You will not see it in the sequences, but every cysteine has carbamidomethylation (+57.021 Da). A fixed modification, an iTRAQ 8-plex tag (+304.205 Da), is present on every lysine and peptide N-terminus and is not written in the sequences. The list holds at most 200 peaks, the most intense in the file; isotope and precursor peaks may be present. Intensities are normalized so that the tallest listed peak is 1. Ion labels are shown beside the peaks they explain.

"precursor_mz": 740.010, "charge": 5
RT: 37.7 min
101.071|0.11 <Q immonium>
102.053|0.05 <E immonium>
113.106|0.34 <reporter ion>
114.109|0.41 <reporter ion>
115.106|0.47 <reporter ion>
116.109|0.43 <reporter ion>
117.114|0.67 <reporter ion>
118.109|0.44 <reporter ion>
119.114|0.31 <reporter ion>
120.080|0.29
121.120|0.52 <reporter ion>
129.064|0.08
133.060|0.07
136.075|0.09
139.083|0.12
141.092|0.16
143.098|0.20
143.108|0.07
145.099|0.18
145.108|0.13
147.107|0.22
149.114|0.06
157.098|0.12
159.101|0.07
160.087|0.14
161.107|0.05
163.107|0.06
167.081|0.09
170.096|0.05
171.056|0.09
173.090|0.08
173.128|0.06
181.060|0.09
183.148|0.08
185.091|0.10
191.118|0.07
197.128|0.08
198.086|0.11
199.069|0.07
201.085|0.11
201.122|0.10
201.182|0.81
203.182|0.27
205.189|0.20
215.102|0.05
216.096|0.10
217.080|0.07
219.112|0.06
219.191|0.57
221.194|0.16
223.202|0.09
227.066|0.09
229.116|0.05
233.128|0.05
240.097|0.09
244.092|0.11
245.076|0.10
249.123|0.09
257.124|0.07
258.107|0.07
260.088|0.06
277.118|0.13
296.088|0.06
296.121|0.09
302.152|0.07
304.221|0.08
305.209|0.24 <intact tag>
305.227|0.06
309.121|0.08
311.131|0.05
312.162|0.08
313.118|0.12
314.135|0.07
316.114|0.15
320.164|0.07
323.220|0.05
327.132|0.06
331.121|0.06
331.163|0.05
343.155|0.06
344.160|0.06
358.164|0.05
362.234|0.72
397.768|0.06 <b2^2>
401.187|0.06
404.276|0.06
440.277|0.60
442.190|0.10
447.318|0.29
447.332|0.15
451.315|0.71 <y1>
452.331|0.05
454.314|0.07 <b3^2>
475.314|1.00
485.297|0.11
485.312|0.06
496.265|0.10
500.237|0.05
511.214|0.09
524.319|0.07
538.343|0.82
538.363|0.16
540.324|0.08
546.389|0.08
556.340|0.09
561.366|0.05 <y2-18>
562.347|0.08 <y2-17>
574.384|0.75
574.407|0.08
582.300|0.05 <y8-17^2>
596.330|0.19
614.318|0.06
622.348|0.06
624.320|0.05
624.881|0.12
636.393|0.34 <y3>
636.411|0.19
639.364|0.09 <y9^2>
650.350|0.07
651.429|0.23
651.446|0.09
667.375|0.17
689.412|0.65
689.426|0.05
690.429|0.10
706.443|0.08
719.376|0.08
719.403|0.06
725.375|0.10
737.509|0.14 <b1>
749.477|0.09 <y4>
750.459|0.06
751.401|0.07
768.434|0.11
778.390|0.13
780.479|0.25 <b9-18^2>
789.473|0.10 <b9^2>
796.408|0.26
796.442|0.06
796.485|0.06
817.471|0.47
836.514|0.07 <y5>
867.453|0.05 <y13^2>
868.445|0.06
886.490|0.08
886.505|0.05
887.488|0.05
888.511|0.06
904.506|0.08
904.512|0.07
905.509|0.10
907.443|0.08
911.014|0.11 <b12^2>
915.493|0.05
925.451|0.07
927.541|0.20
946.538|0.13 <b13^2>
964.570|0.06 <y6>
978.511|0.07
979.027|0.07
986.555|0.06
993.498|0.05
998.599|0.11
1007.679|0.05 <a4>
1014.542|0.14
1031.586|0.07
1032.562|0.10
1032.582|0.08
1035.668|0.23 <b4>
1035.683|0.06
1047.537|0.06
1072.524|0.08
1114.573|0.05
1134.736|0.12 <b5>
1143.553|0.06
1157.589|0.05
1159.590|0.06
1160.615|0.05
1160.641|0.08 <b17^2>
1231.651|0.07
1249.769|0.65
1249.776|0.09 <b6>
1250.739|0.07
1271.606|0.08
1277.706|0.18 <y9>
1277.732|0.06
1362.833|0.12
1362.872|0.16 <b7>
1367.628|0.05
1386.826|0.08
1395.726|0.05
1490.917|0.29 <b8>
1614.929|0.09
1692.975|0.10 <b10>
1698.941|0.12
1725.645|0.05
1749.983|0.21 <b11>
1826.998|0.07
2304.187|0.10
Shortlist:
1. KGLQVDLQSDGAAAEDIVPSEQSLGQK	0.99
Calculated mass: 3695.0146 Da
Bonds covered: 21 of 26
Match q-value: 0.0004
From protein: DNA replication licensing factor MCM4 (Mcm4, P49717)
Observed mass: 3695.014 Da
Order not shown by the fragments: E15-I17, P19-E21, G25-Q26

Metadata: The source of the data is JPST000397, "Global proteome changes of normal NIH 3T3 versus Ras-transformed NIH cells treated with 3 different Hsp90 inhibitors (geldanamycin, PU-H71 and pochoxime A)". Organism(s): Mus musculus. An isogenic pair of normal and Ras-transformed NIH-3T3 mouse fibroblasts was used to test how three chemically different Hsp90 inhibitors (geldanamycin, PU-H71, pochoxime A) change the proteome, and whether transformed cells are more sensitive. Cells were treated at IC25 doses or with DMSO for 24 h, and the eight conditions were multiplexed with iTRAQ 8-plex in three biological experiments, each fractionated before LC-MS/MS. Sample details: material: cultured fibroblast cells; time: 24 h treatment; medium: DMEM with 10% fetal bovine serum; mixed in run: normal NIH-3T3 and Ras-transformed NIH-3T3 cells treated with vehicle (DMSO), geldanamycin, PU-H71 or pochoxime A. The digest was prepared with trypsin. The instrument in this experiment was TripleTOF 5600.